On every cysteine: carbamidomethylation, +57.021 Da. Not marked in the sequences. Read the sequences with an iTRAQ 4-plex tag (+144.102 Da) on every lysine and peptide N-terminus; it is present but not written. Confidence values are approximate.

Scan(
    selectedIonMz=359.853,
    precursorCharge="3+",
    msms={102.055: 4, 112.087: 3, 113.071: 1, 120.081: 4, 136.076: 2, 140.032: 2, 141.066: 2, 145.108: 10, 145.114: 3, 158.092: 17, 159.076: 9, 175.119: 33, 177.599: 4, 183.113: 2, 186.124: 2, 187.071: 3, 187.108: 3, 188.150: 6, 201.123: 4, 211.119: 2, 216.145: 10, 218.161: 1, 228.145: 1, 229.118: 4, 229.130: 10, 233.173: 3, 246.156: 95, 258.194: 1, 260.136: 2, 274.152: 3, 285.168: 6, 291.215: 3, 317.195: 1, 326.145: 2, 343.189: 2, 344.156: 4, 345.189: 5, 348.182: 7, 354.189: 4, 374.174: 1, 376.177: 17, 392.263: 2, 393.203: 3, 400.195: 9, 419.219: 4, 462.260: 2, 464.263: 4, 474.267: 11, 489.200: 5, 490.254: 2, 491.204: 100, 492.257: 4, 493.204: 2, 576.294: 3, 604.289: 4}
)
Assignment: ACDLLDAR
Assignment confidence: 99%
Competing matches: none close
Chemical formula: C41[13C]3H76N13[15N]O15S
Intensity explained: 77%
Organism: Mus musculus
Measured neutral mass: 1076.537 Da
Identified fragments:
m/z 112.087: Imm-R-NH3
m/z 145.108: cleaved tag
m/z 158.092: y1-NH3
m/z 159.076: DA-CO internal
m/z 175.119: y1
m/z 187.071: DA internal
m/z 188.150: a1
m/z 201.123: DL-CO internal
m/z 216.145: b1
m/z 228.145: y2-H2O
m/z 229.118: DL internal
m/z 229.130: y2-NH3
m/z 246.156: y2
m/z 344.156: y3-NH3
m/z 348.182: a2
m/z 376.177: b2
m/z 474.267: y4
m/z 491.204: b3
m/z 576.294: a4
m/z 604.289: b4

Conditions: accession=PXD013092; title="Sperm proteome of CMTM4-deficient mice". This one is from Mus musculus. Sample details: material: sperm; itraq mix: Cmtm4 knockout and wild type. Cleaved with trypsin. Which instrument? Q Exactive.